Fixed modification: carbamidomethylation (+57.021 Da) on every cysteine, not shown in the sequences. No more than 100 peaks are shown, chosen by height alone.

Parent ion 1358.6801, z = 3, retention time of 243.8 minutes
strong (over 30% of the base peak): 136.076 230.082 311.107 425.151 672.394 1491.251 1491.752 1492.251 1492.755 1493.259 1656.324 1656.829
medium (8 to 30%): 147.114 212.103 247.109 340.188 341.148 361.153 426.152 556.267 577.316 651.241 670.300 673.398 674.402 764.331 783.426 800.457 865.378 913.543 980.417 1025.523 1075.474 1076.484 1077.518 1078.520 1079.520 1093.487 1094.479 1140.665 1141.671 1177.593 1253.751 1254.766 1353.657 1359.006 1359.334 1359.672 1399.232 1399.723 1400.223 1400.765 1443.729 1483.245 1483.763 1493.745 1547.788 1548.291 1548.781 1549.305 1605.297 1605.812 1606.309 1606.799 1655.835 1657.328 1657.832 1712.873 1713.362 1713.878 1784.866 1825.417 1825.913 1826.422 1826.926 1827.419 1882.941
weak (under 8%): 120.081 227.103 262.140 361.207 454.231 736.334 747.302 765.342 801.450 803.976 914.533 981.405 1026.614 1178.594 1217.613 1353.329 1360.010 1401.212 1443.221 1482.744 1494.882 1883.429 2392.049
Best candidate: YM(+15.99)NPELTDLPSPSFENAHDEYLQLLNLLQPTLVDK
Match confidence: very strong, 99%
Close rivals: none in contention
Modifications: oxidation on M2; Calculated monoisotopic mass: 4072.9980 Da; Matched intensity: 73%; Backbone bonds with an ion: 18 of 34; Source protein: Interferon-induced helicase C domain-containing protein 1 (IFIH1, Q9BYX4); Position in protein: 94-128
Ion assignments: y1 +K = 147.114; y2 +D = 262.140; y3 +V = 361.207; y6 +PTL = 672.394; y7 +Q = 800.457; y8 +L = 913.543; y9 +L = 1026.614; y10 +N = 1140.665; y11 +L = 1253.751; y13 +QL = 1494.882; y24++ = 1399.232; y26++ +PS = 1491.251; y27++ +L = 1547.788; y28++ +D = 1605.297; y29++ +T = 1655.835; y32++ +PEL = 1825.417; b2 +YM(+15.99) = 311.107; b3 +N = 425.151; b5 +PE = 651.241; b6 +L = 764.331; b7 +T = 865.378; b8 +D = 980.417; b9 +L = 1093.487; y7-NH3 = 783.426; y26-NH3++ = 1482.744; b2-CH4SO = 247.109; b3-CH4SO = 361.153; b6-NH3 = 747.302; b9-H2O = 1075.474; a6 = 736.334; int. NP = 212.103; int. PE = 227.103; int. PEL = 340.188; int. NPE = 341.148; int. NPEL = 454.231; int. PELTD = 556.267; immonium F = 120.081; immonium Y = 136.076; b3 13C = 426.152; y6 13C = 673.398; y6 13C2 = 674.402; b9-H2O 13C = 1076.484; y10 13C = 1141.671; y24++ 13C = 1399.723; y24++ 13C2 = 1400.223; y26-NH3++ 13C = 1483.245; y26++ 13C = 1491.752; y26++ 13C2 = 1492.251; y26++ 13C3 = 1492.755; y27++ 13C = 1548.291; y27++ 13C2 = 1548.781; y28++ 13C = 1605.812; y28++ 13C2 = 1606.309; y28++ 13C3 = 1606.799; y29++ 13C = 1656.324; y29++ 13C2 = 1656.829; y29++ 13C3 = 1657.328; y32++ 13C = 1825.913; y32++ 13C2 = 1826.422; y32++ 13C3 = 1826.926

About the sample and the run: Organism: Homo sapiens. Sample details: material: cell line; strain: TOV112D. The digest was prepared with trypsin. Which fragmentation method? HCD.